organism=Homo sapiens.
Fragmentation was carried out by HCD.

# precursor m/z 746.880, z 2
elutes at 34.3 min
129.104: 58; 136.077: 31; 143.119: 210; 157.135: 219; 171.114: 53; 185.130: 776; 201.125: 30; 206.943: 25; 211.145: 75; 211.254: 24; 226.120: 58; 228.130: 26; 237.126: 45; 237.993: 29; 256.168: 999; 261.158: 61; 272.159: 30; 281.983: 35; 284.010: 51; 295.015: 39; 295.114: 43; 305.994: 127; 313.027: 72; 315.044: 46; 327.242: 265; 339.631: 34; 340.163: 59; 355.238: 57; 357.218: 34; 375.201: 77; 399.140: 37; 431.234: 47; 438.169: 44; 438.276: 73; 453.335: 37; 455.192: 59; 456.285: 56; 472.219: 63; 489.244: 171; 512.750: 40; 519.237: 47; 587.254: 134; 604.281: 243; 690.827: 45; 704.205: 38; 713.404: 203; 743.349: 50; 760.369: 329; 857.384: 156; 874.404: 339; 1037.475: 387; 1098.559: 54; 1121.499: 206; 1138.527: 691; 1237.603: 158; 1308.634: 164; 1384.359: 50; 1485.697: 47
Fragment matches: {"256.168": "b3", "185.130": "b2", "1138.527": "y10", "1037.475": "y9", "874.404": "y8", "760.369": "y7", "327.242": "a4", "604.281": "y5", "157.135": "a2", "143.119": "internal-AV-CO", "1121.499": "y10-NH3", "489.244": "y4", "1308.634": "y12", "1237.603": "y11", "857.384": "y8-NH3", "587.254": "y5-NH3", "375.201": "y3", "438.276": "b5-H2O", "472.219": "y4-NH3", "261.158": "y2", "355.238": "b4", "456.285": "b5", "171.114": "internal-AV", "743.349": "y7-NH3", "519.237": "y9(2+)", "136.077": "Y immonium", "201.125": "internal-VT"}
Match: LAAVTYNGVDNNKN (99%)
Formula: C63H101N19O23
Calculated mass: 1491.7318 Da
Matched intensity: 79%
Bonds covered: 10 of 13
Source protein: Septin-7 (SEPTIN7, Q16181)
Residues: 314-327
Taxon: Homo sapiens
Observed mass: 1491.745 Da
Residues the ladder does not order: L1-A2, G8-V9, K13-N14